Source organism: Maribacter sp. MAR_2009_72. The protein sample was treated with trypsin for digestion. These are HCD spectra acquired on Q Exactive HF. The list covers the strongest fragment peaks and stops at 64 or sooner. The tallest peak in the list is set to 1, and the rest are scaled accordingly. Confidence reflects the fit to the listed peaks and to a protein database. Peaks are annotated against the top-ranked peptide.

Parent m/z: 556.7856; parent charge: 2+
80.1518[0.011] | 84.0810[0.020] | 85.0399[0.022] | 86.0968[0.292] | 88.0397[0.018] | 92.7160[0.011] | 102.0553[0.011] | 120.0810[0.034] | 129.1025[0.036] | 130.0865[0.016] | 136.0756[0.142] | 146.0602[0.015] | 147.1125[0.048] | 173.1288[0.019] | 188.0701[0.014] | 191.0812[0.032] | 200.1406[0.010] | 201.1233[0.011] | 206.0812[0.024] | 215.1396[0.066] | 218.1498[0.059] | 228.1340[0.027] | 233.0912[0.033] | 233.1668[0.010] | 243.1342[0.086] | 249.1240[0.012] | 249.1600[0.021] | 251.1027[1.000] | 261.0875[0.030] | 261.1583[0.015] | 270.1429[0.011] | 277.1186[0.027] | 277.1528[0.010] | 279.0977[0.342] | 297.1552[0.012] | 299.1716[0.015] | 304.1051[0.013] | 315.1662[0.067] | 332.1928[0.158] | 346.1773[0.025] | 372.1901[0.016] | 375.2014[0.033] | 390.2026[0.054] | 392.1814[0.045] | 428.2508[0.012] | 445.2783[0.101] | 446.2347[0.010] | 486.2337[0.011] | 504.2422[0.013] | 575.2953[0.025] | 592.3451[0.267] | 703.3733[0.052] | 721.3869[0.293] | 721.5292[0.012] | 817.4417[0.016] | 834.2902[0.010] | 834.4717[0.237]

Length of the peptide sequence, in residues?
9 amino acid residues.

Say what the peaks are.
a(2) 251.1027
b(2) 279.0977
y(6) 721.3869
imm L/I 86.0968
y(5) 592.3451
y(7) 834.4717
y(3) 332.1928
imm Y 136.0756
y(4) 445.2783
int. LE 243.1342
y(3)-NH3 315.1662
int. LE-CO 215.1396
y(2) 218.1498
int. LEF 390.2026
y(6)-H2O 703.3733
y(1) 147.1125
b(3) 392.1814
y(1)-H2O 129.1025
imm F 120.0810
int. FLN 375.2014
b(2)-H2O 261.0875
int. LN 228.1340
int. EF 277.1186
int. YL-CO 249.1600
imm K-NH3 84.0810
a(1) 88.0397
y(1)-NH3 130.0865
y(7)-NH3 817.4417
int. LEF-H2O 372.1901
int. LNA 299.1716
int. FL 261.1583
int. EFLN 504.2422
int. EF-CO 249.1240
y(4)-NH3 428.2508
y(2)-NH3 201.1233
imm E 102.0553
int. YL 277.1528
int. FL-CO 233.1668
y(2)-H2O 200.1406

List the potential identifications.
{"DYLEFLNAK": "high"}

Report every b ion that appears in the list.
b2 and b3.